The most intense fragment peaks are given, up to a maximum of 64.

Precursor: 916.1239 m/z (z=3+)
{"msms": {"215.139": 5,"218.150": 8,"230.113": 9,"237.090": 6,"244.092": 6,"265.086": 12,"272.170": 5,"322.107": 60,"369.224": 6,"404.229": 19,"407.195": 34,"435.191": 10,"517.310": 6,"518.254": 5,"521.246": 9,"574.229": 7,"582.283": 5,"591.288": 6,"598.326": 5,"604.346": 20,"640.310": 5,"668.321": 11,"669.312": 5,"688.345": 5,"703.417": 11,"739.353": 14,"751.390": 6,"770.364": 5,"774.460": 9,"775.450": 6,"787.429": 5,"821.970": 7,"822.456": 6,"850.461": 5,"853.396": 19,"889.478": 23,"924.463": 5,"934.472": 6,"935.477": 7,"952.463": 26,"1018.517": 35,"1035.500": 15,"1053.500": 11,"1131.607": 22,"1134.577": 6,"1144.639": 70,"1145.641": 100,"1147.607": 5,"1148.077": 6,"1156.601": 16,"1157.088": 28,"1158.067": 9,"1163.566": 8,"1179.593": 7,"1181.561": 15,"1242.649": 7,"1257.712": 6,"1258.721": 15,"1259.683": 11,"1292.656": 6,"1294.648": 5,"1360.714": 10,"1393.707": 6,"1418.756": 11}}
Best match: C(triox)LGIPNTAHFANVTQIEDAVSLWAK
Match confidence: 0.85
Other possibilities: none found
Modified residues: trioxidation on C1; Molecular formula: C121H188N32O39S; Protein match: Splicing factor 3A subunit 3 (SF3A3, Q12874); Position in protein: 437-461; Measured neutral mass: 2745.350 Da
Peak assignments: 218.150 -> y2, 237.090 -> a2, 265.086 -> b2, 322.107 -> b3, 404.229 -> y3, 407.195 -> a4, 435.191 -> b4, 517.310 -> y4, 521.246 -> internal-PNTAH, 604.346 -> y5, 668.321 -> internal-PNTAHF, 703.417 -> y6, 774.460 -> y7, 787.429 -> y14^2+, 889.478 -> y8, 1018.517 -> y9, 1131.607 -> y10, 1148.077 -> y21-NH3^2+, 1156.601 -> y21^2+, 1163.566 -> b22-NH3^2+, 1242.649 -> y11-NH3, 1259.683 -> y11, 1360.714 -> y12

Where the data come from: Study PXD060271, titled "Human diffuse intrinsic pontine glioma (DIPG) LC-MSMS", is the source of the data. Species: Homo sapiens. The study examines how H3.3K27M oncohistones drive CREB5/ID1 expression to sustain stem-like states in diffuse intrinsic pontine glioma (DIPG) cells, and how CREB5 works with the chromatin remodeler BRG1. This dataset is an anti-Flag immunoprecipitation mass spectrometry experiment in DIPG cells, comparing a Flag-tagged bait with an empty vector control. The proteins were cleaved with trypsin. These are HCD spectra acquired on Q Exactive HF.